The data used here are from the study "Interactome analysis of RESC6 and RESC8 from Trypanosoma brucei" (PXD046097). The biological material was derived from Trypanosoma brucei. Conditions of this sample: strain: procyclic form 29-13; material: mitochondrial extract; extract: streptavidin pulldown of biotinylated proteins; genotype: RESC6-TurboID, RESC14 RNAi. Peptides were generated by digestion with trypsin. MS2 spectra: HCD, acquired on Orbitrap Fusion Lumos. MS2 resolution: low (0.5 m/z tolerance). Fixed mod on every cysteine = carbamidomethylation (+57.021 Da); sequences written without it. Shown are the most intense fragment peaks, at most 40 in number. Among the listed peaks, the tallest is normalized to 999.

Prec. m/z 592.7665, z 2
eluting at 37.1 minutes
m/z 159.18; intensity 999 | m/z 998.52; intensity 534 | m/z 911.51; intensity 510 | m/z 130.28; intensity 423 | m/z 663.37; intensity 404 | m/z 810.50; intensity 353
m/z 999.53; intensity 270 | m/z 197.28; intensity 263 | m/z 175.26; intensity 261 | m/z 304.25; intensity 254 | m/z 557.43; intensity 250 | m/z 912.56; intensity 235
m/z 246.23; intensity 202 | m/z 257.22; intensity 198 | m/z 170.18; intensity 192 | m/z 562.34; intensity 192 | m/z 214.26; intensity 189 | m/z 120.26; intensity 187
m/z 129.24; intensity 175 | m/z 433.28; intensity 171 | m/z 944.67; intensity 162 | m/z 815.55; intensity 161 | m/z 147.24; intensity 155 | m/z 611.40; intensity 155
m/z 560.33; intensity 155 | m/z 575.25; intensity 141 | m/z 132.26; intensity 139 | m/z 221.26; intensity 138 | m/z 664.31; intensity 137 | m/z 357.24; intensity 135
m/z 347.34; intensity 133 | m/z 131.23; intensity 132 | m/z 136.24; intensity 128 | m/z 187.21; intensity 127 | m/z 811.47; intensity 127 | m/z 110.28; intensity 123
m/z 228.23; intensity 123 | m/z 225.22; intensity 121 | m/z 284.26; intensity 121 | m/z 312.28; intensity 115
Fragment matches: imm. F = 120.26, y1 = 175.26, a2 = 246.23, b2-NH3 = 257.22, y2 = 304.25, a3 = 347.34, b3-H2O = 357.24, y3 = 433.28, y4 = 562.34, y5 = 663.37, y5 iso1 = 664.31, y6 = 810.50, y6 iso1 = 811.47, y7 = 911.51, y7 iso1 = 912.56, y8 = 998.52, y8 iso1 = 999.53
Sequences that fit:
1. WSTFTEEER (0.99)
Modifications: none; Elemental formula: C52H73N13O19; Theoretical neutral mass: 1183.5146 Da; Matched intensity: 48%; Species: Trypanosoma brucei; Neutral mass: 1183.518 Da